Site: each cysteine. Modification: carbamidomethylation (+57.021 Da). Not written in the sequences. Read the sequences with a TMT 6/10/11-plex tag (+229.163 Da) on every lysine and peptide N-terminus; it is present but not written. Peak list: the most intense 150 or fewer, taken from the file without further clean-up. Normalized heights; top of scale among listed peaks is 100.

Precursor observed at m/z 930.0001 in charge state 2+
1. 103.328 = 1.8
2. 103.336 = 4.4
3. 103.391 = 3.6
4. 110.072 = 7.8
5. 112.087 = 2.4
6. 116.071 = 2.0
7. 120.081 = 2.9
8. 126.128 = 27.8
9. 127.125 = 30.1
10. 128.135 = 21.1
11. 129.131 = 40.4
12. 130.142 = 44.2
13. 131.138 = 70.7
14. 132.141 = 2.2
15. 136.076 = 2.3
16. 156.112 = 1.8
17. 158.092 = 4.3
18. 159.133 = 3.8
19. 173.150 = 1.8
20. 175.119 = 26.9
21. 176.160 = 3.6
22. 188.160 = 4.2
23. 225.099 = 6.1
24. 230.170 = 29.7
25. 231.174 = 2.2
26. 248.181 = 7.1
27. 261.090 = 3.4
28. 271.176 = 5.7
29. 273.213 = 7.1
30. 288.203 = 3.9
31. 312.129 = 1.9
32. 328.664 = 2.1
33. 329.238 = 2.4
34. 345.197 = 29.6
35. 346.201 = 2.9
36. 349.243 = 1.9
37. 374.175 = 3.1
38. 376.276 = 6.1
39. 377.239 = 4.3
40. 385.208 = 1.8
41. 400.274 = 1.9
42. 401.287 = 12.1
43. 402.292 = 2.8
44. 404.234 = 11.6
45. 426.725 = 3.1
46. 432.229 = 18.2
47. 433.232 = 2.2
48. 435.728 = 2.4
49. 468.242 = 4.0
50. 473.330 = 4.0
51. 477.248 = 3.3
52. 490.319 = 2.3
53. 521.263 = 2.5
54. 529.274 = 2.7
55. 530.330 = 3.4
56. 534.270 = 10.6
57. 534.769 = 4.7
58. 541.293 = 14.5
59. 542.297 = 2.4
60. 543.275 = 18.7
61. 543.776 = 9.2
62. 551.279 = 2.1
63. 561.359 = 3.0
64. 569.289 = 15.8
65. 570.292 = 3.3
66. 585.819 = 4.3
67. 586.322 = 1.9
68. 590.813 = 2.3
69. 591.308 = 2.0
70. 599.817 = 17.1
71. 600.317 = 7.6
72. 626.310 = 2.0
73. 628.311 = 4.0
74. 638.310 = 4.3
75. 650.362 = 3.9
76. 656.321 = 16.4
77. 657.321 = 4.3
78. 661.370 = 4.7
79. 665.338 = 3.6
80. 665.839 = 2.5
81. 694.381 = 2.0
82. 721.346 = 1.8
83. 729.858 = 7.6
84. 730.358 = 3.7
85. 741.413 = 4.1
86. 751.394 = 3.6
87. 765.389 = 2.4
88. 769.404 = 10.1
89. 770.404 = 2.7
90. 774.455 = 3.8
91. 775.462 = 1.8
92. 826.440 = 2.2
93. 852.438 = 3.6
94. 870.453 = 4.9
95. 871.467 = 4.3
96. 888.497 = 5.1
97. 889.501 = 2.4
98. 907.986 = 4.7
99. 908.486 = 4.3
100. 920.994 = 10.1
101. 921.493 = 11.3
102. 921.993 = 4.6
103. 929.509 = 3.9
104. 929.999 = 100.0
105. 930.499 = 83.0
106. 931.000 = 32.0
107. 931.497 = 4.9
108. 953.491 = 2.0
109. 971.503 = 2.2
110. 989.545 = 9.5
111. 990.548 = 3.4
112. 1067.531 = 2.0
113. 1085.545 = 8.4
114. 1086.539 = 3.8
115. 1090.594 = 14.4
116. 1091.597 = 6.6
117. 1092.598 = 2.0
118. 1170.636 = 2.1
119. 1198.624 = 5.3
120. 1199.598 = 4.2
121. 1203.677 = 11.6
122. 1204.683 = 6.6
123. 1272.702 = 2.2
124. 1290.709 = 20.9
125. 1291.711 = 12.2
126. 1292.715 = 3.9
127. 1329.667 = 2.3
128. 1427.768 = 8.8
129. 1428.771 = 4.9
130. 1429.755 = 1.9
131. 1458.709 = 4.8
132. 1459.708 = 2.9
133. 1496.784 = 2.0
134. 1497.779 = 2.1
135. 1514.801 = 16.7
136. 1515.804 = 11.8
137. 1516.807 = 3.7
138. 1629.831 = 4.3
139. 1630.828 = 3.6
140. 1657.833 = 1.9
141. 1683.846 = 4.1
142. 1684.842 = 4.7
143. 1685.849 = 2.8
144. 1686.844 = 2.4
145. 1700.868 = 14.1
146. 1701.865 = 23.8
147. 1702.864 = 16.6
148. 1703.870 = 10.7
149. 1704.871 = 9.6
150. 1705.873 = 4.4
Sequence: DSHSLTTNIMEILR
Probability correct: 99%
Modifications: only the fixed ones
Precursor error: +1.9 ppm
Matched intensity: 82%
Cleavages seen: 13 of 13
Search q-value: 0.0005
Protein: Fibrinogen alpha chain (FGA, P02671)
Observed mass: 1857.986 Da
Annotated peaks: 175.12 is y1 +R, 288.20 is y2 +L, 401.29 is y3 +I, 530.33 is y4 +E, 661.37 is y5 +M, 774.46 is y6 +I, 888.50 is y7 +N, 989.55 is y8 +T, 1090.59 is y9 +T, 1203.68 is y10 +L, 1290.71 is y11 +S, 1427.77 is y12 +H, 1514.80 is y13 +S, 345.20 is b1 +D, 432.23 is b2 +S, 569.29 is b3 +H, 656.32 is b4 +S, 769.40 is b5 +L, 870.45 is b6 +T, 971.50 is b7 +T, 1085.55 is b8 +N, 543.28 is b8++, 1198.62 is b9 +I, 599.82 is b9++, 1329.67 is b10 +M, 665.34 is b10++, 1458.71 is b11 +E, 729.86 is b11++, 158.09 is y1-NH3, 271.18 is y2-NH3, 871.47 is y7-NH3, 1272.70 is y11-H2O, 1496.78 is y13-H2O, 1497.78 is y13-NH3, 551.28 is b3-H2O, 638.31 is b4-H2O, 751.39 is b5-H2O, 852.44 is b6-H2O, 953.49 is b7-H2O, 477.25 is b7-H2O++, 1067.53 is b8-H2O, 534.27 is b8-H2O++, 590.81 is b9-H2O++, 591.31 is b9-NH3++, 721.35 is b11-NH3++, 404.23 is a2, 541.29 is a3, 741.41 is a5, 1170.64 is a9, 920.99 is p-H2O++, 930.00 is p++, 225.10 is int(SH), 261.09 is int(ME), 312.13 is int(SHS), 374.18 is int(IME), 110.07 is imm(H), 112.09 is imm(R-NH3), 230.17 is intact tag, 126.13 is reporter ion, 127.13 is reporter ion, 128.14 is reporter ion, 129.13 is reporter ion, 130.14 is reporter ion, 131.14 is reporter ion, 132.14 is reporter ion isotope, 231.17 is intact tag isotope, 346.20 is b1 isotope, 402.29 is y3 isotope, 433.23 is b2 isotope, 534.77 is b8-H2O++ isotope, 542.30 is a3 isotope, 543.78 is b8++ isotope, 570.29 is b3 isotope, 600.32 is b9++ isotope, 657.32 is b4 isotope, 665.84 is b10++ isotope, 730.36 is b11++ isotope, 770.40 is b5 isotope, 775.46 is y6 isotope, 889.50 is y7 isotope, 921.49 is p-H2O++ isotope, 921.99 is p-H2O++ 2nd isotope, 930.50 is p++ isotope, 931.00 is p++ 2nd isotope, 931.50 is p++ 3rd isotope, 990.55 is y8 isotope, 1086.54 is b8 isotope, 1091.60 is y9 isotope, 1092.60 is y9 2nd isotope, 1204.68 is y10 isotope, 1291.71 is y11 isotope, 1292.72 is y11 2nd isotope, 1428.77 is y12 isotope, 1459.71 is b11 isotope, 1515.80 is y13 isotope, 1516.81 is y13 2nd isotope

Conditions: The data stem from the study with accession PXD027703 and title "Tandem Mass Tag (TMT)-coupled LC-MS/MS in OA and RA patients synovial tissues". Organism: Homo sapiens. Conditions of this sample: run type: fraction series; material: synovial tissue; mixed groups: rheumatoid arthritis pools and osteoarthritis pools; extract: high pH reversed-phase peptide fraction. Cleaved with trypsin. Spectra were recorded on Q Exactive using HCD fragmentation.